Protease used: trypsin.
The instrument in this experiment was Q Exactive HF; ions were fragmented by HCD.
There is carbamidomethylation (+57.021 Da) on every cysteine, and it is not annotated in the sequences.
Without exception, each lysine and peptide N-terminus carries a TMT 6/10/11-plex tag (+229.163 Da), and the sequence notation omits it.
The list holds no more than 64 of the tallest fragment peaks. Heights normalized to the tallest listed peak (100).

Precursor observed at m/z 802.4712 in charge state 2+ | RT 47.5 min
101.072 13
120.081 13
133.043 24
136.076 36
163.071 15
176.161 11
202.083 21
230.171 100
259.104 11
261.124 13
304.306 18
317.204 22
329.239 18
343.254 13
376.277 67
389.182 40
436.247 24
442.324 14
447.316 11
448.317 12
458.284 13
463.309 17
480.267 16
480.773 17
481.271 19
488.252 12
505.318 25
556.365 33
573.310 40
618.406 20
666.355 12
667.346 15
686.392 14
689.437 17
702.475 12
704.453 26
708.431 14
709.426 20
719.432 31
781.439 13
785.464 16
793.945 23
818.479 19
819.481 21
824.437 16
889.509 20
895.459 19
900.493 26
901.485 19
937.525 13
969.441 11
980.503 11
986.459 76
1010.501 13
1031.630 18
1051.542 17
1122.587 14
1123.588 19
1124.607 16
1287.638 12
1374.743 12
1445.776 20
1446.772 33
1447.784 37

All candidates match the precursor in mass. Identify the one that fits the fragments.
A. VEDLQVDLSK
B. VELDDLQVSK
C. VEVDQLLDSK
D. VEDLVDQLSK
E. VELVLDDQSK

Selected: D, VEDLVDQLSK. A count of matched b and y ions gives 7 for A, 5 for B, 4 for C, 11 for D and 4 for E.

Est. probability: 99%
Identified fragments: [(230.171, "intact tag"), (376.277, "y1"), (573.310, "b3"), (704.453, "y4"), (900.493, "b6"), (819.481, "y5"), (1031.630, "y7"), (329.239, "b1"), (463.309, "y2"), (1124.607, "b8-17"), (785.464, "b5"), (686.392, "b4"), (101.072, "imm. Q"), (458.284, "b2")]